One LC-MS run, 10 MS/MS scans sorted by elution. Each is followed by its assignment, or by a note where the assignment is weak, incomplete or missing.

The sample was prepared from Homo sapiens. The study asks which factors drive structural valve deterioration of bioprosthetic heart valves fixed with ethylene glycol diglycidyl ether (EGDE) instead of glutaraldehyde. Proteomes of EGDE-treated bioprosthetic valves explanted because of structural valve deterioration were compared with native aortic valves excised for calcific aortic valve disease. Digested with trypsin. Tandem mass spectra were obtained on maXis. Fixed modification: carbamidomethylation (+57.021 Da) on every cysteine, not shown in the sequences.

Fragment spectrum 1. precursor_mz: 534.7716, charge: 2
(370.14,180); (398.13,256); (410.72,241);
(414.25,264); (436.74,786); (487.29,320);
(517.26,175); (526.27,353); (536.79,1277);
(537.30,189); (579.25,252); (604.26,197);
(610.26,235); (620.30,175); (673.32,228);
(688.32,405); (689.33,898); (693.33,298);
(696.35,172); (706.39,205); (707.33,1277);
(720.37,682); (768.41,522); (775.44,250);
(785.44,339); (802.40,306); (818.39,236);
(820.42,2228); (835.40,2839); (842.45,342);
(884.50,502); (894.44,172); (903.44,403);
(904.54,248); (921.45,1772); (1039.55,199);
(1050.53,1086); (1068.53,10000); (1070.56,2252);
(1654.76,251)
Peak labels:
mz,ion
620.30,y5
707.33,y6 +S
820.42,y7 +I
921.45,y8 +T
720.37,b6
835.40,b7 +D
689.33,y6-H2O
802.40,y7-H2O
903.44,y8-H2O
1068.53,precursor
Rank 1: FTISRDDSK [firm]
Matched intensity: 62%; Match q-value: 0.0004

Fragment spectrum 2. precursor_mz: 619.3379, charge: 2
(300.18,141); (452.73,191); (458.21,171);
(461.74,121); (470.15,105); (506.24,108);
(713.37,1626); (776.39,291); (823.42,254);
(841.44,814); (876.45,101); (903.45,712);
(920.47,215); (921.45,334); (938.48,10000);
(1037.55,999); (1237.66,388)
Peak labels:
mz,ion
713.37,y7
841.44,y8 +Q
938.48,y9 +P
1037.55,y10 +V
823.42,y8-H2O
920.47,y9-H2O
921.45,y9-NH3
1237.66,precursor
Rank 1: SIVPQGGSHSLR [good]
Matched intensity: 88%; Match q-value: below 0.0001; Species: Homo sapiens

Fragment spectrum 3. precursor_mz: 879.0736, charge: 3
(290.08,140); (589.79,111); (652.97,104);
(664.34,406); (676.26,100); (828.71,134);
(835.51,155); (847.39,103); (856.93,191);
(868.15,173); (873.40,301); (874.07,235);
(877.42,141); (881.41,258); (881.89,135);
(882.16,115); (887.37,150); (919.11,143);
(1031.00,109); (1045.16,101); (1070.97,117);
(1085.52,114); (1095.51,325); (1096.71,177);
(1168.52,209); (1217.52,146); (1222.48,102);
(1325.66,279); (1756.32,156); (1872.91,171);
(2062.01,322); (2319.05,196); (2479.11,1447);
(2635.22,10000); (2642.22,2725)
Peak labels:
mz,ion
1872.91,y16
1031.00,y18²⁺ +TS
1095.51,y19²⁺ +E
2319.05,y20 +E
2479.11,y21 +C
676.26,b6
873.40,precursor-NH3³⁺
Rank 1: GVCEETSGAYEKTDTDGKFLYHK [good]
Matched intensity: 13%; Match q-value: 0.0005; Species: Homo sapiens

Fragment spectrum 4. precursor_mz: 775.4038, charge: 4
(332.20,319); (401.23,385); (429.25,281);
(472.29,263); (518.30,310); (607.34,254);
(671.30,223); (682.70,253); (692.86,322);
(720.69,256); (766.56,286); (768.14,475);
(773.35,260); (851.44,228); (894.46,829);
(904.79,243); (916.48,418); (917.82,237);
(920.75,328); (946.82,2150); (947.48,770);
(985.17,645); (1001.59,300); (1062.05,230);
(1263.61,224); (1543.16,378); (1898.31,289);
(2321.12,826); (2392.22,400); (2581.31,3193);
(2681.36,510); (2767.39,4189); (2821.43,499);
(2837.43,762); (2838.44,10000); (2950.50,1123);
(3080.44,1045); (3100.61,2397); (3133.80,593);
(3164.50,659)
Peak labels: none made
Rank 1: no confident match

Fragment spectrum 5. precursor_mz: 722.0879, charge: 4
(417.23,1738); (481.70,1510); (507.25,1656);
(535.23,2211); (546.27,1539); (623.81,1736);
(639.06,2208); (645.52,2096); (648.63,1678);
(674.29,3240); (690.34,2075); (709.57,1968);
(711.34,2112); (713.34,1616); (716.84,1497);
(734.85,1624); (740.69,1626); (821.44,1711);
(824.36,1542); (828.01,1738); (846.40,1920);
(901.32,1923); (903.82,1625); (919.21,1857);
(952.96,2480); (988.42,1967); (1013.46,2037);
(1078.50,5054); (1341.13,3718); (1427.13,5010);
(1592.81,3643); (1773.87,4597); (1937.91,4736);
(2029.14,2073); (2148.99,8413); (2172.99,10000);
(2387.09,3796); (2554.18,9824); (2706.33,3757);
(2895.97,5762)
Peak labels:
mz,ion
2172.99,y18
713.34,b5
2148.99,b17
417.23,y7-NH3²⁺
1078.50,y18-NH3²⁺
Rank 1: CYLIYTDETQPEM(+15.99)DLFLKDYSPK [tentative]

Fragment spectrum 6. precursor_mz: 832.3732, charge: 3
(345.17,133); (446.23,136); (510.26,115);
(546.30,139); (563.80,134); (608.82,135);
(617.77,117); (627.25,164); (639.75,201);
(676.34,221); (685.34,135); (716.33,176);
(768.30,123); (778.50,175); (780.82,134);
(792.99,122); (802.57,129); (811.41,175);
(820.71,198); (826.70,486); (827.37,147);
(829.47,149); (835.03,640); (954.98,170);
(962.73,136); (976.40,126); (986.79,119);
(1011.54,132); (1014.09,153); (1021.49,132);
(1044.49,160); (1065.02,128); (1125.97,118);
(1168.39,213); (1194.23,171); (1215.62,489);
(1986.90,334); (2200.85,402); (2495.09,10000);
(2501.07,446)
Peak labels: none made
Rank 1: unknown

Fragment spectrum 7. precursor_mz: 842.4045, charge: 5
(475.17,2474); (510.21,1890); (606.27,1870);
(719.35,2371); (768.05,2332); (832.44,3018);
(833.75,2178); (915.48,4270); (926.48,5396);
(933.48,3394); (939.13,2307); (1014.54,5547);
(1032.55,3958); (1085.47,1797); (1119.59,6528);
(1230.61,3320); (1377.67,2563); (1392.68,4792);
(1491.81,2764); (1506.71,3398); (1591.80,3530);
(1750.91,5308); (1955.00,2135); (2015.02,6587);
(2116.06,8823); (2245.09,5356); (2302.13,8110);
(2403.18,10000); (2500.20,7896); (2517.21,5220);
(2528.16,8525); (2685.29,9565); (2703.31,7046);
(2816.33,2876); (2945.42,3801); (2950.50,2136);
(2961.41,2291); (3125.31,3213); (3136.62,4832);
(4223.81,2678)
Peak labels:
mz,ion
1491.81,y13
1750.91,y15 +CV
926.48,y16²⁺ +T
2015.02,y17 +Y
2116.06,y18 +T
1230.61,y32³⁺
606.27,b5
719.35,b6 +I
832.44,b7 +L
933.48,b8 +T
1032.55,b9 +V
1119.59,b10 +S
1377.67,b12 +EE
1506.71,b13 +E
2816.33,b24
2685.29,y23-NH3
915.48,b8-H2O
1014.54,b9-H2O
475.17,internal SEEE
Rank 1: YFAHSILTVSEEEWNTGQTYTCVVAHEALPNRVTER [good]
Matched intensity: 48%; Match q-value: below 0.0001; Species: Homo sapiens

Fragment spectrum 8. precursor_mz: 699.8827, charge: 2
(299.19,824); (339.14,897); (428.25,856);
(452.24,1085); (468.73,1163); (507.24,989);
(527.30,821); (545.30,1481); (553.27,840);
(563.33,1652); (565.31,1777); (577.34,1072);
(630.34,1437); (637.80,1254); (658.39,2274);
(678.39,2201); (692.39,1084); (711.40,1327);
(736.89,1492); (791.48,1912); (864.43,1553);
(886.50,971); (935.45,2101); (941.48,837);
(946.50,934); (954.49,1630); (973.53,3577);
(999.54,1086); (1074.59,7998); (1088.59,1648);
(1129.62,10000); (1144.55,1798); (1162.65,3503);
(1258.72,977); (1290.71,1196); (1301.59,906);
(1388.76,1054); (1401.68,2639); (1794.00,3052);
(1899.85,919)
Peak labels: none made
Rank 1: no confident match

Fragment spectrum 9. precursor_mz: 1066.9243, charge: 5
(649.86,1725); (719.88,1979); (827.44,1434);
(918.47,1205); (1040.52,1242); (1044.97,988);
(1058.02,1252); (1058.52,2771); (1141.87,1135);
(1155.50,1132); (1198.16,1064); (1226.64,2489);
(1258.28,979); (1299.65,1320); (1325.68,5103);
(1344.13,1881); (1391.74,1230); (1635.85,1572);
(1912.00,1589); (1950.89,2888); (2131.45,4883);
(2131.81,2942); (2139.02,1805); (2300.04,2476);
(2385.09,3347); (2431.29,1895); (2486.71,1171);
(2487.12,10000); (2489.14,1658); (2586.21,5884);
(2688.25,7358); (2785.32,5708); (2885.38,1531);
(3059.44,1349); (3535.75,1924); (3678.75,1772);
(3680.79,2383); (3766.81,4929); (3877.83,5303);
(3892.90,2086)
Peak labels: none made
Rank 1: no peptide assigned

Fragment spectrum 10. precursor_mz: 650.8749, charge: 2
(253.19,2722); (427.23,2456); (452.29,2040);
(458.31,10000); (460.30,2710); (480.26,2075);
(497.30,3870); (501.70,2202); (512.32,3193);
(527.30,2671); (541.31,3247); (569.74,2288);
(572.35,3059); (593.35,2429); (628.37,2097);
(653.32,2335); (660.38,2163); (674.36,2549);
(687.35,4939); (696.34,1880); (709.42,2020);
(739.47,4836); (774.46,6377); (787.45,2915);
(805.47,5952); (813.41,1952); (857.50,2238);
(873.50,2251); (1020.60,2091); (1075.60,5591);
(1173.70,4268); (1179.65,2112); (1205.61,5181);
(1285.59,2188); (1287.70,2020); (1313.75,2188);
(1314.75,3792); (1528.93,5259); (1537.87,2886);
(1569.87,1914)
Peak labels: none made
Rank 1: no reliable match